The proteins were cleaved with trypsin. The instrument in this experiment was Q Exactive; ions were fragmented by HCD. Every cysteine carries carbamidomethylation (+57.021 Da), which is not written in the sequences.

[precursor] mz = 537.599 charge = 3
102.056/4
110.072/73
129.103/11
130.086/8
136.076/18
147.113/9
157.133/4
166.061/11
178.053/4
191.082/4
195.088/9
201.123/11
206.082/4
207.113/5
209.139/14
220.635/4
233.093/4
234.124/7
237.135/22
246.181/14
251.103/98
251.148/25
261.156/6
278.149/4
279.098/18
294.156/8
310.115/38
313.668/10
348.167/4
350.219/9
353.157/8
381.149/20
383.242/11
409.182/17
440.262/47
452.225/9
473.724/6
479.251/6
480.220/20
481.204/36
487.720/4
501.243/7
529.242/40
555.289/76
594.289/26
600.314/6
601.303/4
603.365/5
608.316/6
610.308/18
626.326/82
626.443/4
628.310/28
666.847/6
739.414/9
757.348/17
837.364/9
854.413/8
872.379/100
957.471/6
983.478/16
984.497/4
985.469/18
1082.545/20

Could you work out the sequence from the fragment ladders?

Precursor (3+) at m/z 537.599: neutral mass 1609.775 Da.

y ions, from the C-terminus, starting at water plus a proton (19.018):
y1 147.113: +128.095 = K
y2 246.181: +99.068 = V
y3 383.242: +137.061 = H
y4 440.262: +57.020 = G
y5 555.289: +115.027 = D
y6 626.326: +71.037 = A
y7 739.414: +113.088 = L/I
y9 983.478: +244.064 = a gap that could be D + E
y10 1082.545: +99.067 = V
The last y ion falls 528.24 short of MH+, which corresponds to a gap, left open

Beginning at a proton (1.007), read the b ions from the N-terminus:
b2 279.098: +278.091 = a gap that could be D + Y, or F + M, or M + M(+15.99)
b4 529.242: +250.144 = a gap that could be H + L/I
b5 628.310: +99.068 = V
b6 757.348: +129.038 = E
b7 872.379: +115.031 = D
b8 985.469: +113.090 = L/I

These steps get as far as [278.091 Da][250.144 Da]VEDLADGHVK, leaving the gaps open. L is written for L/I.

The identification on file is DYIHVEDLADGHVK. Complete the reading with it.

DY weighs 278.090, for the gap of 278.091.
IH weighs 250.143, for the gap of 250.144.
Total: 1609.774 Da calculated, 1609.775 Da from the precursor.

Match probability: 99%
Peak assignments: 147.113: y1, 246.181: y2, 383.242: y3, 440.262: y4, 220.635: y4²⁺, 555.289: y5, 278.149: y5²⁺, 626.326: y6, 313.668: y6²⁺, 739.414: y7, 983.478: y9, 1082.545: y10, 610.308: y11²⁺, 666.847: y12²⁺, 279.098: b2, 529.242: b4, 628.310: b5, 757.348: b6, 872.379: b7, 985.469: b8, 129.103: y1-H2O, 130.086: y1-NH3, 608.316: y6-H2O, 601.303: y11-H2O²⁺, 251.103: a2, 501.243: a4, 600.314: a5, 957.471: a8, 195.088: internal-GH, 209.139: internal-HV-CO, 237.135: internal-HV, 251.148: internal-IH, 294.156: internal-GHV, 310.115: internal-DGH, 350.219: internal-IHV, 381.149: internal-ADGH, 409.182: internal-DGHV, 481.204: internal-HVED, 102.056: imm E, 110.072: imm H, 136.076: imm Y